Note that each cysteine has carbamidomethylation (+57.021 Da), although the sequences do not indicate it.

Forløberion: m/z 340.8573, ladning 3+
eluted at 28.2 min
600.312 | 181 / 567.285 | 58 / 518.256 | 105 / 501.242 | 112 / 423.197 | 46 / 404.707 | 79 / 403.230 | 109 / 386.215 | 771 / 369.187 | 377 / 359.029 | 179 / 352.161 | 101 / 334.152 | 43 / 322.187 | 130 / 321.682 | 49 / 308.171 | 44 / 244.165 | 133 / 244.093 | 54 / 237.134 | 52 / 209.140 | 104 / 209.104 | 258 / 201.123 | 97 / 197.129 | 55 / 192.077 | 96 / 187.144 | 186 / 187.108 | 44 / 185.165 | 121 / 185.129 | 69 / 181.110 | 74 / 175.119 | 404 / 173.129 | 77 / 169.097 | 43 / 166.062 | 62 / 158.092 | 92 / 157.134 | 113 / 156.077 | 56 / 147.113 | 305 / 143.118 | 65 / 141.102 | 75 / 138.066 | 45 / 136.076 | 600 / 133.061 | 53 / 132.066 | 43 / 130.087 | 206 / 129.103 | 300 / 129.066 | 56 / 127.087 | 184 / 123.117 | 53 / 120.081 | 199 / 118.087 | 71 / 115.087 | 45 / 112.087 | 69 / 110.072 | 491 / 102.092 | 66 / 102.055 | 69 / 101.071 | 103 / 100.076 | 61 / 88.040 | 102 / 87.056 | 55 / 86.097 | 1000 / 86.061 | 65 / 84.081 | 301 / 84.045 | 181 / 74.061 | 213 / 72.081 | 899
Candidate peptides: {"VLAHVDPNR": "99%"}
PTMs: none
Formula: C44H73N15O13
Precursor mass error: -1.1 ppm
Cleavages seen: 6 of 8
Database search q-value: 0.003
Protein: Alpha-actinin, sarcomeric (atn-1, Q23158)
Residues: 826-834
Organism: Caenorhabditis elegans
Stretches of unproven order: V1-L2, P7-N8
Assigned peaks:
  86.097 imm. L/I
  72.081 imm. V
  386.215 y3
  110.072 imm. H
  175.119 y1
  369.187 y6(2+)
  209.104 int AH
  600.312 y5
  322.187 int LAH
  185.165 a2
  157.134 int LA-28
  501.242 y4
  209.140 int HV-28
  88.040 imm. D
  352.161 int HVD
  158.092 y1-17
  404.707 y7(2+)
  181.110 int AH-28
  185.129 int LA
  112.087 imm. R-17
  87.056 imm. N
  237.134 int HV
  423.197 int AHVD
  308.171 int AHV

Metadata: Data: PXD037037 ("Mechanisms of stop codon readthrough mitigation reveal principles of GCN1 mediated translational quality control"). The study's record names Caenorhabditis elegans and Homo sapiens. Peptides were produced with trypsin as the protease. Instrument: Q Exactive HF; fragmentation: HCD.